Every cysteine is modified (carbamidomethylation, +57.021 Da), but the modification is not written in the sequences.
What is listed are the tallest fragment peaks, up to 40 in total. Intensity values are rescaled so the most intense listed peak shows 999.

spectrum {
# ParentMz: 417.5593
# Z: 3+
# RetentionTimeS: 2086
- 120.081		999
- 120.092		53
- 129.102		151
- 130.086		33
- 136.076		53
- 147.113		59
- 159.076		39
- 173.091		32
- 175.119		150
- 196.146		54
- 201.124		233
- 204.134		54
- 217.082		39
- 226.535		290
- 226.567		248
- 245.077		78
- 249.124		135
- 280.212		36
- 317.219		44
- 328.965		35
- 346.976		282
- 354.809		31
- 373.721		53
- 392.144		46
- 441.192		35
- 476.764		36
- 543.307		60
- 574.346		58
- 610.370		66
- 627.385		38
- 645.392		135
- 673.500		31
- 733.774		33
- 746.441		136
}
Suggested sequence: FEDLTAEKLGK
Chance of being right: 99%
Alternative assignments: none
PTMs: none | Error: +0.5 ppm | Share of listed intensity explained: 53% | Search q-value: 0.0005 | Stretches of unproven order: F1-D3, A6-K8
What each peak is:
m/z 120.081: immonium F
m/z 129.102: y(1)-H2O
m/z 130.086: y(1)-NH3
m/z 147.113: y(1)
m/z 173.091: internal-TA
m/z 204.134: y(2)
m/z 217.082: internal-ED-CO
m/z 245.077: internal-ED
m/z 249.124: a(2)
m/z 317.219: y(3)
m/z 373.721: y(7)++
m/z 392.144: b(3)
m/z 627.385: y(6)-H2O
m/z 645.392: y(6)
m/z 746.441: y(7)

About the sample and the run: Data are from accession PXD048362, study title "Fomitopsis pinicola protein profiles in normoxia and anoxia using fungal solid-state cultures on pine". Sample origin: Fomitopsis pinicola. Proteins were proteolysed with trypsin. Measurements were performed with Orbitrap Exploris 480 as the instrument.